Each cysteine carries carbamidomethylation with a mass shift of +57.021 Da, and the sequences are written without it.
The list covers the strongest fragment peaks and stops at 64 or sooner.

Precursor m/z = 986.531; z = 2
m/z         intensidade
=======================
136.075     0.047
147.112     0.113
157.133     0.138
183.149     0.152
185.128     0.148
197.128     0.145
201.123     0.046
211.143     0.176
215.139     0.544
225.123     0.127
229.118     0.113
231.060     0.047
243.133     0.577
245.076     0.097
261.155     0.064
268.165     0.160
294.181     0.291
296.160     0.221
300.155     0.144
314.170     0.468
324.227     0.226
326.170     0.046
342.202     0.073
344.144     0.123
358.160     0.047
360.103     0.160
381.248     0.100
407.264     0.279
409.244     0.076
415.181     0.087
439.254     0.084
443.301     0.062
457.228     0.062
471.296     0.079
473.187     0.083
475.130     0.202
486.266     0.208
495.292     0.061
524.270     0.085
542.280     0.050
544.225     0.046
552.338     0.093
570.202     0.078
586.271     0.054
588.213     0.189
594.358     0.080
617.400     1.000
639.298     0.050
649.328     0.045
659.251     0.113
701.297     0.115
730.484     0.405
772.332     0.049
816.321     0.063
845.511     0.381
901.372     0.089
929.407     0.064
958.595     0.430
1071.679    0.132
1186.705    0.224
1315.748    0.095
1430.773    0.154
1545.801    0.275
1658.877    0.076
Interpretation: ELALDDEDIIDLPILFK (high, 99%)
Modified residues: none
Chemical formula: C91H146N18O30
Calculated mass: 1971.0452 Da
Intensity explained: 82%
Order not shown by the fragments: E1-L2, P13-I14
Matched peaks:
mz,ion
147.112,y1
157.133,int. LA-CO
183.149,int. LP-CO
185.128,int. LA
201.123,int. LD-CO
211.143,int. LP
215.139,a2
225.123,b2-H2O
229.118,int. LD
231.060,int. DD
243.133,b2
245.076,int. DE
294.181,y2
296.160,b3-H2O
300.155,int. ALD
314.170,b3
324.227,int. LPI
326.170,int. DLP
342.202,int. DII
344.144,int. LDD
358.160,int. EDI
360.103,int. DDE
407.264,y3
409.244,b4-H2O
415.181,int. ALDD
439.254,int. IDLP
457.228,int. DIID
471.296,int. PILF
473.187,int. LDDE
475.130,int. DDED
524.270,b5-H2O
542.280,b5
617.400,y5
639.298,b6-H2O
730.484,y6
845.511,y7
901.372,b8
958.595,y8
1071.679,y9
1186.705,y10
1315.748,y11
1430.773,y12
1545.801,y13
1658.877,y14
Likely interfering peptide: NPLGLVPTLETTAGEVIYESPITCDYLDEVYPQNK, charge 4, m/z 985.49; its peaks: y2 261.155, y4 486.266, b5 495.292, b6 594.358, y5 649.328

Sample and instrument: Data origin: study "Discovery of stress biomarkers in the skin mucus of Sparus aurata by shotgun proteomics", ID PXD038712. Organism: Sparus aurata. Sample conditions: material: skin mucus; treatment: hypoxia. Protease used: trypsin. MS/MS acquired on Q Exactive.